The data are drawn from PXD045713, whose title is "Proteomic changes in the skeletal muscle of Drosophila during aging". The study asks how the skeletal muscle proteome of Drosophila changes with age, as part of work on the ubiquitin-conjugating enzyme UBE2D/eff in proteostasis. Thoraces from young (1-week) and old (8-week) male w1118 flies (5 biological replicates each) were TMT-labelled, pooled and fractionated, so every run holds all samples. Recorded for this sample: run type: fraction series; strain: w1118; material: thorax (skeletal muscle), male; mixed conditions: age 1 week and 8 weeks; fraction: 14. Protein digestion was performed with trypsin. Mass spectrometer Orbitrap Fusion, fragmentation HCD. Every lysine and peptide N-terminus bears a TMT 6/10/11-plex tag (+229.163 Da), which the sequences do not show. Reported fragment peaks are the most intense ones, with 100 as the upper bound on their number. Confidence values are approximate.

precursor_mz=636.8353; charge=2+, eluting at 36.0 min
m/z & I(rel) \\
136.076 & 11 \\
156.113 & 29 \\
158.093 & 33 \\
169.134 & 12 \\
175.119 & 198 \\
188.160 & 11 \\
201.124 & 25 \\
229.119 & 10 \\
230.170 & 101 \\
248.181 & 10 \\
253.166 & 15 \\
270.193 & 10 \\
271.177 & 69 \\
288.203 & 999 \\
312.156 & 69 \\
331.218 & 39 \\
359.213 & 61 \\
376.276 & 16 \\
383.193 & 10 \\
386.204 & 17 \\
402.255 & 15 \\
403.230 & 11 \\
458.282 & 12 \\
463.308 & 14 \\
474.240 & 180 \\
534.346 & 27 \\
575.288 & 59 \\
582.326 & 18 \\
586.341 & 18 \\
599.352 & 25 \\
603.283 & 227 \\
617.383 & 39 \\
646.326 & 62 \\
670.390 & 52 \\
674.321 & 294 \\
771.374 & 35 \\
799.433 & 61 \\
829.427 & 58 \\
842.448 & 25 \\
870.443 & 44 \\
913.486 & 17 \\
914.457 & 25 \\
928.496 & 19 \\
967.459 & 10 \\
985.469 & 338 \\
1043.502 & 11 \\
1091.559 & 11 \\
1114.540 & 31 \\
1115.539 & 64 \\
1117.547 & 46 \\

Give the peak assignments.
175.119 (y1 +R); 288.203 (y2 +I); 403.230 (y3 +D); 599.352 (y5 +PV); 670.390 (y6 +A); 799.433 (y7 +E); 914.457 (y8 +D); 359.213 (b1 +E); 474.240 (b2 +D); 603.283 (b3 +E); 674.321 (b4 +A); 771.374 (b5 +P); 870.443 (b6 +V); 985.469 (b7 +D); 158.093 (y1-NH3); 270.193 (y2-H2O); 271.177 (y2-NH3); 386.204 (y3-NH3); 582.326 (y5-NH3); 967.459 (b7-H2O); 331.218 (a1); 575.288 (a3); 646.326 (a4); 842.448 (a6); 201.124 (int(DI-CO)); 229.119 (int(DI)); 312.156 (int(PVD)); 383.193 (int(APVD)); 230.170 (cleaved tag)

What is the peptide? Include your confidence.
EDEAPVDIR
Estimated confidence: near certain
Alternatives: none close
Probably mixed in: DLQQDVYHM(ox)ASK (3+), giving 376.276 (y1); 458.282 (b2); 463.308 (y2); 534.346 (y3); 586.341 (b3); 829.427 (b5); 928.496 (b6); 1091.559 (b7)